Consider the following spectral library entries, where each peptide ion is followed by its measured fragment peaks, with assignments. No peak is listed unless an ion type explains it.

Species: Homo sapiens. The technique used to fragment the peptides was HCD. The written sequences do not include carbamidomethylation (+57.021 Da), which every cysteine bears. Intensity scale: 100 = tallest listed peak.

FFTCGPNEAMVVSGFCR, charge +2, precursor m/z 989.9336
175.119;33% (y1), 267.149;48% (a2), 295.145;41% (b2), 539.237;41% (y4), 626.270;99% (y5), 725.341;89% (y6), 824.407;66% (y7), 955.450;81% (y8), 1026.482;79% (y9), 1155.514;26% (y10)
1366.619;49% (y12), 1423.643;100% (y13), 1583.679;28% (y14)
Match confidence: 99%

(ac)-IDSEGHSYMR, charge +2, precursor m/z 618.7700
128.108;75% (a1), 156.103;48% (b1), 175.120;29% (y1), 271.130;39% (b2), 375.674;26% (y6++), 483.709;43% (y8++), 532.218;20% (y9-H2O++), 541.224;60% (y9++), 556.260;63% (y4), 609.766;25% (parent-H2O++)
693.318;30% (y5), 750.339;100% (y6), 966.411;38% (y8), 1081.442;66% (y9)
Match confidence: 90%